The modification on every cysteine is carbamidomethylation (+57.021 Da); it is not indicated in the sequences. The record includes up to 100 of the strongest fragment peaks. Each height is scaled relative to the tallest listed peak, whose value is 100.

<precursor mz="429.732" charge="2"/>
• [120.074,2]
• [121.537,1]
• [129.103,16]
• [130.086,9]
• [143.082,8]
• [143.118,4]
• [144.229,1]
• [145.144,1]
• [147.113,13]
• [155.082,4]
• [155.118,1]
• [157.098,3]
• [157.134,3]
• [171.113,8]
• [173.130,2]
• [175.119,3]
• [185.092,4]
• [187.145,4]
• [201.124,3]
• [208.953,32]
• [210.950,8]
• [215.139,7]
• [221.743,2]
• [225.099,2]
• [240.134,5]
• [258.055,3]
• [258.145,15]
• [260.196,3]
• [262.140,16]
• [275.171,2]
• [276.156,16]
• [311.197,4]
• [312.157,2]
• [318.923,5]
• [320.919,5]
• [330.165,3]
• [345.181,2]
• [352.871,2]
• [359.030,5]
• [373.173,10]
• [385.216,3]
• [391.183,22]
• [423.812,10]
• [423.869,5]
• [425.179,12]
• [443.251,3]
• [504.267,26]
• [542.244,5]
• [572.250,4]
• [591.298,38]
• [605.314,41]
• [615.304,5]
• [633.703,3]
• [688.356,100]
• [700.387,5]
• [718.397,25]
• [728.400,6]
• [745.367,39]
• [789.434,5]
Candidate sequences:
1. LGPSIEDK 99%
Calculated monoisotopic mass: 857.4494 Da
Share of listed intensity explained: 55%
From protein: EH domain-binding protein 1-like protein 1 (EHBP1L1, Q8N3D4)
Location: 358-365
Organism: Homo sapiens
Precursor neutral mass: 857.449 Da
Annotated peaks: 147.113 y_1 +K | 262.140 y_2 +D | 391.183 y_3 +E | 504.267 y_4 +I | 591.298 y_5 +S | 688.356 y_6 +P | 745.367 y_7 +G | 171.113 b_2 +LG | 129.103 y_1-H2O | 130.086 y_1-NH3 | 373.173 y_3-H2O | 143.118 a_2 | 155.082 int(GP) | 157.098 int(PS-CO) | 173.130 int(SI-CO) | 185.092 int(PS) | 201.124 int(SI) | 312.157 int(SIE-H2O) | 330.165 int(SIE) | 542.244 int(PSIED)

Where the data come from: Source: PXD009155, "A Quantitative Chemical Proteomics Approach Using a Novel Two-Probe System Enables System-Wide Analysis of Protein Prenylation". Organisms in this study: Homo sapiens and Mus musculus. Protease: trypsin. The data come from Q Exactive.